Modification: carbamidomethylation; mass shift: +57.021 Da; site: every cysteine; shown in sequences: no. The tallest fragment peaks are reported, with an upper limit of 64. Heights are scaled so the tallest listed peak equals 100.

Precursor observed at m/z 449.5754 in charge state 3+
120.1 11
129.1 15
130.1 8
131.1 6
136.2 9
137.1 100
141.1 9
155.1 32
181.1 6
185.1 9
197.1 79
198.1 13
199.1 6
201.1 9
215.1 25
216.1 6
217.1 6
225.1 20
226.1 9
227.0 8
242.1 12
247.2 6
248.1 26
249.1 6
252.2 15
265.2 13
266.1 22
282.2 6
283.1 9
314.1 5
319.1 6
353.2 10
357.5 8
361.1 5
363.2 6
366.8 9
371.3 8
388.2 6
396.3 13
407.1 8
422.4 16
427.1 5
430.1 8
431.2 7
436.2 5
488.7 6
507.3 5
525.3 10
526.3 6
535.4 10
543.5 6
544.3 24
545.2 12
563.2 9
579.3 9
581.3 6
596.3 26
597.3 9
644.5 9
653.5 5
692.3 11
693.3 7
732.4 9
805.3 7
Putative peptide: ELQDEK[Label:13C(6)15N(2)]AELQK[Label:13C(6)15N(2)] (confidence 0.99)
Molecular formula: C44[13C]12H95N11[15N]4O22
Theoretical neutral mass: 1345.7060 Da
Mass error: -1.2 ppm
Share of listed intensity explained: 40%
Protein's organism: Homo sapiens
Measured neutral mass: 1345.704 Da
Order not shown by the fragments: E1-Q3, D4-E5
Labelled peaks:
120.1 11 ?
129.1 15 ?
130.1 8 ?
131.1 6 ?
136.2 9 ?
137.1 100 y1-H2O
141.1 9 ?
155.1 32 y1
181.1 6 ?
185.1 9 ?
197.1 79 ?
198.1 13 ?
199.1 6 ?
201.1 9 ?
215.1 25 a2
216.1 6 ?
217.1 6 ?
225.1 20 b2-H2O
226.1 9 ?
227.0 8 ?
242.1 12 ?
247.2 6 ?
248.1 26 ?
249.1 6 ?
252.2 15 ?
265.2 13 y2-H2O
266.1 22 ?
282.2 6 ?
283.1 9 y2
314.1 5 ?
319.1 6 ?
353.2 10 b3-H2O
357.5 8 ?
361.1 5 ?
363.2 6 ?
366.8 9 y6^2
371.3 8 b3
388.2 6 ?
396.3 13 y3
407.1 8 ?
422.4 16 y7-H2O^2
427.1 5 ?
430.1 8 ?
431.2 7 ?
436.2 5 ?
488.7 6 y8^2
507.3 5 y4-H2O
525.3 10 y4
526.3 6 ?
535.4 10 ?
543.5 6 ?
544.3 24 ?
545.2 12 ?
563.2 9 ?
579.3 9 y5-NH3
581.3 6 ?
596.3 26 y5
597.3 9 y5+i
644.5 9 ?
653.5 5 ?
692.3 11 ?
693.3 7 ?
732.4 9 y6
805.3 7 ?

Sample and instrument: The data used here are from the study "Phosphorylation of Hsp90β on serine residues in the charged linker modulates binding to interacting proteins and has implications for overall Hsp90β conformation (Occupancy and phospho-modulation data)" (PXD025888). This one is from Homo sapiens. Source instrument: Orbitrap Fusion. The fragment scans are low resolution (about ±0.5 m/z).